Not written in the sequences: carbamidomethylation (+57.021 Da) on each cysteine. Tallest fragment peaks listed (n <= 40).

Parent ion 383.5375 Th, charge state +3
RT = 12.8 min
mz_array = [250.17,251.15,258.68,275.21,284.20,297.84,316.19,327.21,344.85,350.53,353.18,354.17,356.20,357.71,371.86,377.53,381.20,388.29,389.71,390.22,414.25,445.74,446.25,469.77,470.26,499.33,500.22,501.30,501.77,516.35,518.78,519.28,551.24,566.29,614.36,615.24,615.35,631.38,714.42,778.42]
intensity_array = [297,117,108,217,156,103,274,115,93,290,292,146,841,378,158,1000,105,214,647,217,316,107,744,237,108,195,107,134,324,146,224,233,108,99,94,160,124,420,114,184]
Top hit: QELM(+15.99)DQLKK (99%)
Mods: oxidation on M4; Error: -0.0 ppm; Neutral mass: 1147.591 Da; Order not fixed by the main ion series: Q1-E2
Peak labels: 275.21 y2; 388.29 y3; 516.35 y4; 258.68 y4^2; 631.38 y5; 316.19 y5^2; 778.42 y6; 389.71 y6^2; 446.25 y7^2; 297.84 y7^3; 499.33 y4-17; 250.17 y4-17^2; 614.36 y5-17; 714.42 y6-64; 357.71 y6-64^2; 381.20 y6-17^2; 414.25 y7-64^2; 501.77 y8-18^2; 353.18 b3-18; 500.22 b4-18; 615.24 b5-18; 377.53 precursor-18^3

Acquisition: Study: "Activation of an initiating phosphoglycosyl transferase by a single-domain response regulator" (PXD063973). Sample species: Myxococcus xanthus DK 1622. Sample conditions: strain: DK1622 background; material: cells. The proteins had been digested by trypsin. Fragment spectra were generated by HCD and measured on Orbitrap Exploris 480.